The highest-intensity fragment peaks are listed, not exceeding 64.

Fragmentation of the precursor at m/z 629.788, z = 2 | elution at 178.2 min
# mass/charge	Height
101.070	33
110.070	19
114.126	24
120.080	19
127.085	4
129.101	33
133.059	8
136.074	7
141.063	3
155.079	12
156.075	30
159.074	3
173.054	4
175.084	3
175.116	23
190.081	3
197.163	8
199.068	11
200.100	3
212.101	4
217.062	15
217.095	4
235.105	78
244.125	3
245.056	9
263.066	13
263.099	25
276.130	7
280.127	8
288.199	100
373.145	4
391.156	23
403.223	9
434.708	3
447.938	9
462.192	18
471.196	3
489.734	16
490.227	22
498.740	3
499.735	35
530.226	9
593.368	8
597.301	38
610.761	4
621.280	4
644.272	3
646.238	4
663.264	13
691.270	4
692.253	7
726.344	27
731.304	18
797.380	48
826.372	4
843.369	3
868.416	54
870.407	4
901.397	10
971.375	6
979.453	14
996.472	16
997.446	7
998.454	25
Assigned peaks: 175.12: y1, 288.20: y2, 403.22: y3, 597.30: y5, 726.34: y6, 797.38: y7, 868.42: y8, 434.71: y8^2, 996.47: y9, 498.74: y9^2, 263.10: b2, 391.16: b3, 462.19: b4, 971.38: b9, 979.45: y9-17, 489.73: y9-18^2, 490.23: y9-17^2, 373.15: b3-18, 235.11: a2, 200.10: QA internal, 276.13: FQ internal, 101.07: immonium Q, 110.07: immonium H, 120.08: immonium F
Best match: DFQAAEGHDLR (firm)
Formula: C53H79N17O19
Calculated mass: 1257.5738 Da
Backbone bonds with an ion: 8 of 10
Protein: Tyrosine-protein kinase Tec (TEC, P42680)
Taxon: Homo sapiens
Precursor neutral mass: 1257.561 Da

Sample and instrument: Sample source (organism): Homo sapiens. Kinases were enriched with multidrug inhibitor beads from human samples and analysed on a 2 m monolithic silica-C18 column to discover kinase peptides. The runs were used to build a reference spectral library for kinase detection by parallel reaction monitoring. Sample conditions: extract: multidrug inhibitor bead kinase enrichment; method: 2 m monolithic silica-C18 column, Q Exactive. How were the ions fragmented? By HCD.